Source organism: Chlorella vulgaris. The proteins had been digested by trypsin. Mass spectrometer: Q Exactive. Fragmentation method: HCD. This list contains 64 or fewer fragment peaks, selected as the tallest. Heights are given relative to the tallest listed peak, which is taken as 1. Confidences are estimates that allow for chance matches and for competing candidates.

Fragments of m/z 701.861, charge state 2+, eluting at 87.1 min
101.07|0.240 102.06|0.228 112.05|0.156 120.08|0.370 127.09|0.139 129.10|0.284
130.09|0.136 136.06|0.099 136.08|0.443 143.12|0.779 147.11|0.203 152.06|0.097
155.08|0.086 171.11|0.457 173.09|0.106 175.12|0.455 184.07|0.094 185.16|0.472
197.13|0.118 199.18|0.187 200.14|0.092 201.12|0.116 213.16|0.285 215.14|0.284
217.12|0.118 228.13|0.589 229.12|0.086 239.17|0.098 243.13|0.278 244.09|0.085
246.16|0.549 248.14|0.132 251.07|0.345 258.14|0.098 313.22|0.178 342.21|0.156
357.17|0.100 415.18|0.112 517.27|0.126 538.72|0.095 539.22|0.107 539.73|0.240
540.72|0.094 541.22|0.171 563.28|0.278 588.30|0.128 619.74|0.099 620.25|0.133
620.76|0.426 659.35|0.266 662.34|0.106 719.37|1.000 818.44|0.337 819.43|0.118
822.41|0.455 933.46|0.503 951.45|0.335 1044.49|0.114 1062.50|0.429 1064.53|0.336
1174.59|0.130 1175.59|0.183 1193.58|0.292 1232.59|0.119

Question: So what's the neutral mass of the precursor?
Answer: 1401.707 Da, i.e. (m/z − 1.00728) × 2.

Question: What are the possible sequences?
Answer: {"GLGLEDVGVTTDAR": "99%"}

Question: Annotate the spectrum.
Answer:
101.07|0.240[n/a] 102.06|0.228[imm E] 112.05|0.156[n/a] 120.08|0.370[n/a] 127.09|0.139[n/a] 129.10|0.284[n/a]
130.09|0.136[n/a] 136.06|0.099[n/a] 136.08|0.443[n/a] 143.12|0.779[a2] 147.11|0.203[n/a] 152.06|0.097[n/a]
155.08|0.086[n/a] 171.11|0.457[b2] 173.09|0.106[n/a] 175.12|0.455[y1] 184.07|0.094[n/a] 185.16|0.472[n/a]
197.13|0.118[n/a] 199.18|0.187[n/a] 200.14|0.092[a3] 201.12|0.116[n/a] 213.16|0.285[n/a] 215.14|0.284[n/a]
217.12|0.118[n/a] 228.13|0.589[b3] 229.12|0.086[n/a] 239.17|0.098[n/a] 243.13|0.278[n/a] 244.09|0.085[n/a]
246.16|0.549[y2] 248.14|0.132[n/a] 251.07|0.345[n/a] 258.14|0.098[GVT internal] 313.22|0.178[n/a] 342.21|0.156[n/a]
357.17|0.100[n/a] 415.18|0.112[GLED internal] 517.27|0.126[n/a] 538.72|0.095[n/a] 539.22|0.107[n/a] 539.73|0.240[n/a]
540.72|0.094[n/a] 541.22|0.171[n/a] 563.28|0.278[y5] 588.30|0.128[y11^2] 619.74|0.099[n/a] 620.25|0.133[n/a]
620.76|0.426[n/a] 659.35|0.266[n/a] 662.34|0.106[y6] 719.37|1.000[y7] 818.44|0.337[y8] 819.43|0.118[n/a]
822.41|0.455[n/a] 933.46|0.503[y9] 951.45|0.335[n/a] 1044.49|0.114[y10-H2O] 1062.50|0.429[y10] 1064.53|0.336[n/a]
1174.59|0.130[n/a] 1175.59|0.183[y11] 1193.58|0.292[n/a] 1232.59|0.119[n/a]

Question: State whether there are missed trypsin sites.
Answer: No site was missed.

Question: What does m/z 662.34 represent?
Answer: m/z 662.34 is labelled y6, which refers to the last 6 residues (VTTDAR), charge 1+.

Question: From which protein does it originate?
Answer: Dihydrolipoyl dehydrogenase (D9Q98_002561, A0A9D4YZU2), residues 303 to 316.